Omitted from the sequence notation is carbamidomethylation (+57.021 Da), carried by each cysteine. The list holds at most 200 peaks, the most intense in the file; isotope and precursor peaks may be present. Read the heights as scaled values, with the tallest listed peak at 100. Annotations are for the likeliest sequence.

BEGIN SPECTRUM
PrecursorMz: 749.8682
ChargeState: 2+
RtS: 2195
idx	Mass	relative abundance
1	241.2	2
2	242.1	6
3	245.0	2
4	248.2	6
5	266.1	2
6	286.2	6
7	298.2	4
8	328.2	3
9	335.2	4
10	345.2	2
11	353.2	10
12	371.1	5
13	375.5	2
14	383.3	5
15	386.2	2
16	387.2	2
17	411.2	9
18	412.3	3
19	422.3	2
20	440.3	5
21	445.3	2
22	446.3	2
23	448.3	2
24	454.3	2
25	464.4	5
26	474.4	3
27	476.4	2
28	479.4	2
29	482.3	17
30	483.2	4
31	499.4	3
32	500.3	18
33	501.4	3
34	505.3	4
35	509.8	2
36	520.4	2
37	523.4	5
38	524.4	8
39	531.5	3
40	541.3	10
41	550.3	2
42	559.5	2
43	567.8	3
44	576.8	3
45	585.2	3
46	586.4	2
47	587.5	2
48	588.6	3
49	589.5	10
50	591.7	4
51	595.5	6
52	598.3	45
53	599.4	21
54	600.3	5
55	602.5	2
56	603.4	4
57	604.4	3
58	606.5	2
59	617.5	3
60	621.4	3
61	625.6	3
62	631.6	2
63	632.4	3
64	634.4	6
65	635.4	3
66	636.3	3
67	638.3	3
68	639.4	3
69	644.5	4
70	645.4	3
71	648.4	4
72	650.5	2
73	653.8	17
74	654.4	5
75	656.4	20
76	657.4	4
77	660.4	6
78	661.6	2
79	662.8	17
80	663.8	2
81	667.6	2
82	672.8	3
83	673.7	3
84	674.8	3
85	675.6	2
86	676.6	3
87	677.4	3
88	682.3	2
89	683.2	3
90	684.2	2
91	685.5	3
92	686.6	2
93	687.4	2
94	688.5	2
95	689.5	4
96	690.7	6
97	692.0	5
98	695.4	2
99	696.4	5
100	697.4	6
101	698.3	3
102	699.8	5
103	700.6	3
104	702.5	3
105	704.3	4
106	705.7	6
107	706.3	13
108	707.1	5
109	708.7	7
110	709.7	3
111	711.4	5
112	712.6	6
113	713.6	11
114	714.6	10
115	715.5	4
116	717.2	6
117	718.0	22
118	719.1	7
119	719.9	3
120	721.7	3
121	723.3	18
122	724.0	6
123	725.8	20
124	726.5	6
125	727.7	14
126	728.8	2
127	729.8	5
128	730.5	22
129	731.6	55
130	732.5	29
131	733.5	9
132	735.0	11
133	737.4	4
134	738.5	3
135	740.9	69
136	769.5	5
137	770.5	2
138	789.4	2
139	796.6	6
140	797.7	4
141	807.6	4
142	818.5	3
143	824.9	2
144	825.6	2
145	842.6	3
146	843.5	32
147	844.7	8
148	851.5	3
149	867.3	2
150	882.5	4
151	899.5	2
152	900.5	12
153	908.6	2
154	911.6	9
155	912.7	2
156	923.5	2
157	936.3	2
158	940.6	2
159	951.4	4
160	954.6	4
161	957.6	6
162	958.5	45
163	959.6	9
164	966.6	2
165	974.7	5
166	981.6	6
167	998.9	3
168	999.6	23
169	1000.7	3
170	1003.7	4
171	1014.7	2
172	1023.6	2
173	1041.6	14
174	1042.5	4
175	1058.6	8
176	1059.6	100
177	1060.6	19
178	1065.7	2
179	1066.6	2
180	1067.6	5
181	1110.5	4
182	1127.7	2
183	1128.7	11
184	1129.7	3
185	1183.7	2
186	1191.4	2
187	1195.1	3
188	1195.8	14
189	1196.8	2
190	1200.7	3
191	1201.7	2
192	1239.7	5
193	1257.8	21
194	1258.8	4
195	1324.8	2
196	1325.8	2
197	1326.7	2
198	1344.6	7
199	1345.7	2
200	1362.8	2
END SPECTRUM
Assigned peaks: 500.3 (y4); 599.4 (y5 +V); 730.5 (y6 +M); 843.5 (y7 +L); 958.5 (y8 +D); 1059.6 (y9 +T); 1195.8 (y10 +K[Label:13C(6)15N(2)]); 598.3 (y10^2+); 1324.8 (y11 +E); 662.8 (y11^2+); 706.3 (y12^2+ +S); 440.3 (b4); 541.3 (b5 +T); 656.4 (b6 +D); 769.5 (b7 +L); 900.5 (b8 +M); 999.6 (b9 +V); 1128.7 (b10 +E); 1257.8 (b11 +E); 1344.6 (b12 +S); 353.2 (y3-H2O); 482.3 (y4-H2O); 1041.6 (y9-H2O); 589.5 (y10-H2O^2+); 286.2 (b3-H2O); 523.4 (b5-H2O); 524.4 (b5-NH3); 638.3 (b6-H2O); 639.4 (b6-NH3); 882.5 (b8-H2O); 1326.7 (b12-H2O); 740.9 (p-H2O^2+); 501.4 (y4 isotope); 600.3 (y5 isotope); 657.4 (b6 isotope); 770.5 (b7 isotope); 844.7 (y7 isotope); 959.6 (y8 isotope); 1000.7 (b9 isotope); 1060.6 (y9 isotope); 1129.7 (b10 isotope); 1196.8 (y10 isotope); 1258.8 (b11 isotope); 1325.8 (y11 isotope); 1345.7 (b12 isotope)
Top hit: SSEK[Label:13C(6)15N(2)]TDLMVEESK[Label:13C(6)15N(2)] (confidence 0.99)
Modifications: a heavy SILAC label on K4 and a heavy SILAC label on K13 | Molecular formula: C48[13C]12H103N11[15N]4O26S | Mass error: +1.0 ppm | Matched intensity: 48% | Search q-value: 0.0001 | Taxon: Staphylococcus aureus | Observed mass: 1497.722 Da

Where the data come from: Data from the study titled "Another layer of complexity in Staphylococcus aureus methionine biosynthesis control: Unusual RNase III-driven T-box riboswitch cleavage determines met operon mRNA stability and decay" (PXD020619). The sample material stems from Staphylococcus aureus subsp. aureus str. Newman. The proteins had been digested by trypsin. Peptide fragmentation: CID. Fragments were measured at unit resolution, so match them within 0.5 m/z.